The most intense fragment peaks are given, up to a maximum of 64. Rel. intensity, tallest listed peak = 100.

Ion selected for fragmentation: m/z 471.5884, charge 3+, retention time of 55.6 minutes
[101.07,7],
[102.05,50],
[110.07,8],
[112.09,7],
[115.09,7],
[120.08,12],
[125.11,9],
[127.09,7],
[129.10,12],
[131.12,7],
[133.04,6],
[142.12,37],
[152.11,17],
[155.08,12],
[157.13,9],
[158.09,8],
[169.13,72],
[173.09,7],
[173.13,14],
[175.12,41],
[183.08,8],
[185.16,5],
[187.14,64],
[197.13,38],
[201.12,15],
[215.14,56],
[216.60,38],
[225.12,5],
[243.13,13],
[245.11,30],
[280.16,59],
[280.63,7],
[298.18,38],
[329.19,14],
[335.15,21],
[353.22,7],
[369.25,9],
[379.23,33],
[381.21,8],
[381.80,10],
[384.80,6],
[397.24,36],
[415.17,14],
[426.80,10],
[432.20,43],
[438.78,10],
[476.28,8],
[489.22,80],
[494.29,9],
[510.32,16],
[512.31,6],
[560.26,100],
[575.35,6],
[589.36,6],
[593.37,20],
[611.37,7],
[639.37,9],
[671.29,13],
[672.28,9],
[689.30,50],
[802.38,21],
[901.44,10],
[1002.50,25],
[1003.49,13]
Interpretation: LTPVTVIEAGPC[Carbamidomethyl]R (confidence 0.99)
Modifications: carbamidomethylation on C12; Chemical formula: C61H105N17O19S; Calculated mass: 1411.7493 Da; Precursor mass error: -4.2 ppm; Explained intensity: 73%; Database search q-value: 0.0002; Source protein: Large ribosomal subunit protein uL3 (rplC, A0A0K2G9U3); Position in protein: 21-33; Species: Nitrospira moscoviensis; Measured neutral mass: 1411.743 Da; Stretches of unproven order: L1-T2, P3-V4
Assigned peaks:
y1 +R: 175.12
y2 +C[Carbamidomethyl]: 335.15
y3 +P: 432.20
y3^2: 216.60
y4 +G: 489.22
y4^2: 245.11
y5 +A: 560.26
y5^2: 280.63
y6 +E: 689.30
y7 +I: 802.38
y9 +TV: 1002.50
b2 +LT: 215.14
b5 +PVT: 512.31
b6 +V: 611.37
y1-NH3: 158.09
y3-NH3: 415.17
y6-H2O: 671.29
y6-NH3: 672.28
b2-H2O: 197.13
b5-H2O: 494.29
b6-H2O: 593.37
a2: 187.14
GP-CO internal: 127.09
GP internal: 155.08
VT-CO internal: 173.13
VT internal: 201.12
IE-H2O internal: 225.12
IE internal: 243.13
TPV-H2O internal: 280.16
TPV internal: 298.18
PVTV internal: 397.24
PVTVI internal: 510.32
PVTVIE internal: 639.37
imm(E): 102.05
imm(R-NH3): 112.09
imm(C(cam)): 133.04

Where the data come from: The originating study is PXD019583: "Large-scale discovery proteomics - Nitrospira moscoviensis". Sample species: Nitrospira moscoviensis. Conditions of this sample: run type: fraction series; strain: M-1; genome: NZ_CP011801.1; material: cells; medium: NOB mineral salts medium with nitrite; setting: membrane bioreactor, steady state; extract: soluble protein fraction, high pH reversed-phase fractionated; fraction: high pH fraction 5. Proteolysis was carried out with trypsin. Spectra were acquired on Q Exactive.